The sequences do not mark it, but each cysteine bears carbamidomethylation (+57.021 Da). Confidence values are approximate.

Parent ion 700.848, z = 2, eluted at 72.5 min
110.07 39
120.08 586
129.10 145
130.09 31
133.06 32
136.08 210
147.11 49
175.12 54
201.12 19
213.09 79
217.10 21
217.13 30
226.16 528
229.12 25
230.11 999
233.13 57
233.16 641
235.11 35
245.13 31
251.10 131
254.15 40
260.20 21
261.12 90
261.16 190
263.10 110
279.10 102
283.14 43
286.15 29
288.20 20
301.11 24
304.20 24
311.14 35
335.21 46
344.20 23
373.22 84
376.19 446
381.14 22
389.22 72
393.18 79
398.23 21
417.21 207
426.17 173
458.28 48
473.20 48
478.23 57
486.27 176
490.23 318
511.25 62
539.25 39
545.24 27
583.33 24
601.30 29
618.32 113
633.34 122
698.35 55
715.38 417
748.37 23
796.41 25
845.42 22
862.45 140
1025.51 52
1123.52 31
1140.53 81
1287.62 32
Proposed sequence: LFDYFPKPYPN
Confidence: 0.99
Modifications: none
Chemical formula: C71H93N13O17
Share of listed intensity explained: 84%
Bond coverage: 9 of 10
Protein's organism: Homo sapiens
Observed mass: 1399.681 Da
Order not shown by the fragments: L1-F2
Explained peaks: 120.08 is immonium F, 133.06 is y1, 136.08 is immonium Y, 213.09 is y2-NH3, 217.13 is internal FP-CO, 226.16 is internal PK, 230.11 is y2, 233.13 is internal PY-CO, 233.16 is a2, 235.11 is internal FD-CO, 245.13 is internal FP, 251.10 is internal DY-CO, 261.12 is internal PY, 261.16 is b2, 263.10 is internal FD, 279.10 is internal DY, 283.14 is internal YF-CO, 311.14 is internal YF, 373.22 is internal FPK, 376.19 is b3, 389.22 is internal KPY, 393.18 is y3, 426.17 is internal FDY, 473.20 is y4-NH3, 486.27 is internal PKPY, 490.23 is y4, 511.25 is a4, 539.25 is b4, 583.33 is internal PKPYP, 601.30 is y5-NH3, 618.32 is y5, 698.35 is y6-NH3, 715.38 is y6, 845.42 is y7-NH3, 862.45 is y7, 1025.51 is y8, 1123.52 is y9-NH3, 1140.53 is y9

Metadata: The sample was sourced from Homo sapiens. Fragmentation | HCD.